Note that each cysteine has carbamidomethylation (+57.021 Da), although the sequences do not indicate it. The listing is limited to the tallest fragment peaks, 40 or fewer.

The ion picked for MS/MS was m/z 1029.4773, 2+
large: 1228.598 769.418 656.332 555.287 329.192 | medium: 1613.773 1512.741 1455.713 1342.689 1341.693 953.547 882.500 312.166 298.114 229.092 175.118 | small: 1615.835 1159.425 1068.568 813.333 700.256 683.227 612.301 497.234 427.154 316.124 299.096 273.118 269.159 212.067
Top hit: NNSETGNICDAILTPEPGR
Probability correct: 99%
Modified residues: only the fixed ones
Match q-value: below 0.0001
Protein: Pyridoxal-phosphate dependent enzyme (SPOA0435, Q5LKE6)
Organism: Ruegeria pomeroyi
Measured neutral mass: 2056.940 Da
Residues whose order the peaks leave open: P15-E16, P17-G18
Peaks accounted for: 555.287 [y5+]; 329.192 [y3+]; 656.332 [y6+]; 1228.598 [y11+]; 769.418 [y7+]; 229.092 [b2+]; 1512.741 [y14+]; 1613.773 [y15+]; 175.118 [y1+]; 1342.689 [y12+ 13C]; 953.547 [y9+]; 312.166 [y3-NH3+]; 882.500 [y8+]; 1455.713 [y13+]; 1341.693 [y12+]; 298.114 [b3-H2O+]; 212.067 [b2-NH3+]; 427.154 [b4-H2O+]; 1068.568 [y10+]; 813.333 [b8-NH3+]; 700.256 [b7-NH3+]; 1159.425 [b11-NH3+]; 316.124 [b3+]; 299.096 [b3-NH3+]; 273.118 [int(TGN)]

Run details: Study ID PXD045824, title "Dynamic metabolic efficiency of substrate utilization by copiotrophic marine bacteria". Species listed for the study: Alteromonas macleodii and Ruegeria pomeroyi DSS-3. Sample details: strain: DSS-3; material: cells; medium: acetate. Proteolytic enzyme: trypsin. Instrument for these spectra: Orbitrap Fusion.